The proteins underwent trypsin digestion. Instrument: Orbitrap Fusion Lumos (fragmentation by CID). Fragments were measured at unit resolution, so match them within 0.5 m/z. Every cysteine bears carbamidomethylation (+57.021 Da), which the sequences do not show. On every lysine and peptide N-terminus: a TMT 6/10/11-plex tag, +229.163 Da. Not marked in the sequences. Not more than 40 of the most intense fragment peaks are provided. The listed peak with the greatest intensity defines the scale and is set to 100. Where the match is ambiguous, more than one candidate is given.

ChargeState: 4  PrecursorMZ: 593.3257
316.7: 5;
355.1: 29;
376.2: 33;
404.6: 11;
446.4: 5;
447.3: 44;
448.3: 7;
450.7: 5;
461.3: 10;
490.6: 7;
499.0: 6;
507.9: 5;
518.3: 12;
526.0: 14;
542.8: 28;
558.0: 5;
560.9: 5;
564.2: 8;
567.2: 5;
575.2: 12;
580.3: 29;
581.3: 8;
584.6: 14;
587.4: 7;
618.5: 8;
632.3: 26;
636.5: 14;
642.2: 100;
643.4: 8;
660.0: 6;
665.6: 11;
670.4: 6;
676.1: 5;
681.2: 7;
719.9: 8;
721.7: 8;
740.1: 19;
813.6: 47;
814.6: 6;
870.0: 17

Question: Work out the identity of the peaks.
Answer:
m/z 316.7: y4^2
m/z 355.1: b4^2
m/z 376.2: y1
m/z 404.6: b5^2
m/z 447.3: y2
m/z 448.3: y2 M+1
m/z 461.3: b6^2
m/z 518.3: y3
m/z 526.0: b7^2
m/z 575.2: y8^2
m/z 632.3: y4 or y9^2
m/z 676.1: b10^2
m/z 740.1: b11^2
m/z 813.6: b12^2
m/z 870.0: b13^2

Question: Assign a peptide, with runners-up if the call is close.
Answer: HNIDVLEGNEQFINAAK
Estimated confidence: 99%
Competing matches: none

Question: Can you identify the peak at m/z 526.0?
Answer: The signal at m/z 526.0 corresponds to b7^2, namely the first 7 residues (HNIDVLE), charge 2+.

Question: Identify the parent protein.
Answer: Trypsin (P00761, Sus scrofa), residues 61 to 77.

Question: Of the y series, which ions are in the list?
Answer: y1, y2, y3, y4 and y8.